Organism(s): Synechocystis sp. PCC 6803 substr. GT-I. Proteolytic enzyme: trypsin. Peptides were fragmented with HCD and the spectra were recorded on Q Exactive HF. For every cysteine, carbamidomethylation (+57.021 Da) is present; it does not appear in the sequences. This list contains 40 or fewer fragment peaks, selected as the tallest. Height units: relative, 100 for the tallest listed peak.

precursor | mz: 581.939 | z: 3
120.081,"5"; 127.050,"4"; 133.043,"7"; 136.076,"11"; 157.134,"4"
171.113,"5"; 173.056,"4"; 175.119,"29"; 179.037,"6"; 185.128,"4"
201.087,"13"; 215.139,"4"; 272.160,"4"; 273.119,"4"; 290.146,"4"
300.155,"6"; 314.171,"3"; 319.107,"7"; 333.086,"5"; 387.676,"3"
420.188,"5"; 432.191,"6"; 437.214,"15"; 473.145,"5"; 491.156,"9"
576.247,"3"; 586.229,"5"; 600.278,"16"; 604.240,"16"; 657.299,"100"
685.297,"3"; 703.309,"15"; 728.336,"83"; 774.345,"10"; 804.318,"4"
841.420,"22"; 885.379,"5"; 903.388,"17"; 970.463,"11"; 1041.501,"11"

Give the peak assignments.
[(120.081, "immonium F"), (133.043, "immonium C(cam)"), (136.076, "immonium Y"), (157.134, "internal AI-28"), (171.113, "internal VA"), (173.056, "b2"), (175.119, "y1"), (185.128, "internal AI"), (201.087, "internal AE"), (272.160, "internal SAI"), (273.119, "y2-17"), (290.146, "y2"), (300.155, "internal VAE"), (314.171, "internal AEI"), (319.107, "internal CSA"), (333.086, "b3"), (420.188, "y3-17"), (432.191, "internal CSAI"), (437.214, "y3"), (473.145, "b5-18"), (491.156, "b5"), (576.247, "a6"), (586.229, "b6-18"), (600.278, "y4"), (604.240, "b6"), (657.299, "y5"), (685.297, "b7-18"), (703.309, "b7"), (728.336, "y6"), (774.345, "b8"), (841.420, "y7"), (885.379, "b9-18"), (903.388, "b9"), (970.463, "y8"), (1041.501, "y9")]

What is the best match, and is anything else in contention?
GDCSAIVAEIAGYFDR
Conf.: very strong

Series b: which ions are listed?
b2, b3, b5, b6, b7, b8 and b9.